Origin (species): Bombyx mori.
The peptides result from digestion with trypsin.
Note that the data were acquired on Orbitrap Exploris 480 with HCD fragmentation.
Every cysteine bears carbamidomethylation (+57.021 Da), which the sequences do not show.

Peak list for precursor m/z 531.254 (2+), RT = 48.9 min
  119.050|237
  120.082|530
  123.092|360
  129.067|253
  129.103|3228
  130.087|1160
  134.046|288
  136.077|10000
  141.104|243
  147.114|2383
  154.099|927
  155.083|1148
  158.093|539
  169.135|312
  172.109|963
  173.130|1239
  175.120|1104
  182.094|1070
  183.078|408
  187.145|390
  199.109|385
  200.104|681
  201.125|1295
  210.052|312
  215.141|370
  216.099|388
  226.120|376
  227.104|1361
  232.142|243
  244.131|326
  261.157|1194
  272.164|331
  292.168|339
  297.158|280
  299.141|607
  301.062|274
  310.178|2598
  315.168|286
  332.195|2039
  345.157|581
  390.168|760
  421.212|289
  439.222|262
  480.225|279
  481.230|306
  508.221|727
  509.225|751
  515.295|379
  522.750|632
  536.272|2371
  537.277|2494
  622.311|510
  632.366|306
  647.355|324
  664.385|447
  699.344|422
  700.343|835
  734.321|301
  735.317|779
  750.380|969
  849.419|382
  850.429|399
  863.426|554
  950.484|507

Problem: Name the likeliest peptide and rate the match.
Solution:
#1 QAYYPEYK (0.99)

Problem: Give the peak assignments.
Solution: y1-H2O (129.103) | y1-NH3 (130.087) | Y immonium (136.077) | y1 (147.114) | a2 (172.109) | b2-H2O (182.094) | b2-NH3 (183.078) | PE-CO internal (199.109) | b2 (200.104) | PE internal (227.104) | y2-H2O (292.168) | y2 (310.178) | b3-H2O (345.157) | YPE internal (390.168) | y3-H2O (421.212) | y3 (439.222) | b4-H2O (508.221) | y4 (536.272) | y5 (699.344) | b6-H2O (734.321)

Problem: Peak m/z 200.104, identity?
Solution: That peak, m/z 200.104, is b2: the first 2 residues (QA), charge 1+.

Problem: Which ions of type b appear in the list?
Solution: b2.

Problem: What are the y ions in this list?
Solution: y1, y2, y3, y4 and y5.